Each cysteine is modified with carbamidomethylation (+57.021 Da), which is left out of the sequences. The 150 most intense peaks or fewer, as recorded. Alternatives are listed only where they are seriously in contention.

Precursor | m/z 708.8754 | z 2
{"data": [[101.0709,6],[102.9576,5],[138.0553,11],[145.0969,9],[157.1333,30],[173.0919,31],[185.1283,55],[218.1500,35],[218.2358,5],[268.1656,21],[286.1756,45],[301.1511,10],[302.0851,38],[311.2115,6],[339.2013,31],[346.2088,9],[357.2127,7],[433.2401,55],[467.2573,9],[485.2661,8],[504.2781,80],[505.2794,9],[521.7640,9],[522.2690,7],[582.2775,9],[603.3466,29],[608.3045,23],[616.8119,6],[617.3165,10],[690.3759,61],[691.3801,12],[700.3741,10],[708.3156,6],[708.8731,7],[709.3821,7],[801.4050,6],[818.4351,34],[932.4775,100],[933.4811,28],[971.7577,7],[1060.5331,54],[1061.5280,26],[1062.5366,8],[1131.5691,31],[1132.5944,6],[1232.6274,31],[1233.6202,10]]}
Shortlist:
  IATAQNQSVASQAK [0.99]
PTMs: none | Molecular formula: C58H101N19O22 | Calculated mass: 1415.7369 Da | Mass error: -0.4 ppm | Protein's organism: Liquorilactobacillus hordei | Precursor neutral mass: 1415.736 Da
Fragment assignments: 218.1500 = y2, 346.2088 = y3, 433.2401 = y4, 504.2781 = y5, 603.3466 = y6, 690.3759 = y7, 818.4351 = y8, 932.4775 = y9, 1060.5331 = y10, 1131.5691 = y11, 1232.6274 = y12, 616.8119 = y12(2+), 185.1283 = b2, 286.1756 = b3, 357.2127 = b4, 485.2661 = b5, 801.4050 = y8-NH3, 521.7640 = y10-H2O(2+), 608.3045 = y12-NH3(2+), 268.1656 = b3-H2O, 339.2013 = b4-H2O, 467.2573 = b5-H2O, 157.1333 = a2, 708.8731 = prec(2+), 145.0969 = internal-AT-CO, 173.0919 = internal-AT, 301.1511 = internal-TAQ, 101.0709 = imm. Q, 505.2794 = y5+i, 522.2690 = y10-H2O(2+)+i, 691.3801 = y7+i, 933.4811 = y9+i, 1061.5280 = y10+i, 1062.5366 = y10+2i, 1233.6202 = y12+i

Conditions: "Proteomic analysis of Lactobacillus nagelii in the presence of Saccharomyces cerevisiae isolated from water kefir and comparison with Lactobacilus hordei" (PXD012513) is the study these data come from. Experimental condition: organism: Liquorilactobacillus hordei; strain: TMW 1.1822; material: whole culture cells; treatment: none (single culture); time: 10 hour; medium: water kefir medium. The protease here was trypsin. Instrument: Q Exactive HF (fragmentation by HCD).